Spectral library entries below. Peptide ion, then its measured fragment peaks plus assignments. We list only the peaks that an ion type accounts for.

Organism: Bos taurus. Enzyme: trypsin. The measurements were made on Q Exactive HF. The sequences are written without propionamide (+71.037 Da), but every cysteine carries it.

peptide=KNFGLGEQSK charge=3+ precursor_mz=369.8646
84.045	8	immonium E-H2O
84.081	28	immonium K-NH3
86.097	100	immonium L/I
87.055	2	immonium N
101.071	7	immonium Q
102.055	5	immonium E
120.081	8	immonium F
129.102	37	y(1)-H2O
130.086	6	y(1)-NH3
147.113	11	y(1)
159.077	3	internal GE-CO
187.071	4	internal GE
234.145	7	y(2)
262.117	2	internal NF
319.141	3	internal NFG
344.193	5	y(3)-H2O
345.176	5	y(3)-NH3
362.203	4	y(3)
430.208	6	b(4)-NH3
447.236	15	b(4)
548.266	15	y(5)
Probability correct: 0.99

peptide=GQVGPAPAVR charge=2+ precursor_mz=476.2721
70.066	52	immonium P
72.081	41	immonium V
84.045	25	immonium Q-NH3
101.071	22	immonium Q
169.061	29	b(2)-NH3
175.119	37	y(1)
186.088	100	b(2)
274.186	17	y(2)
285.154	12	b(3)
442.275	15	y(4)
610.365	20	y(6)
667.391	57	y(7)
766.453	33	y(8)
Probability correct: 0.99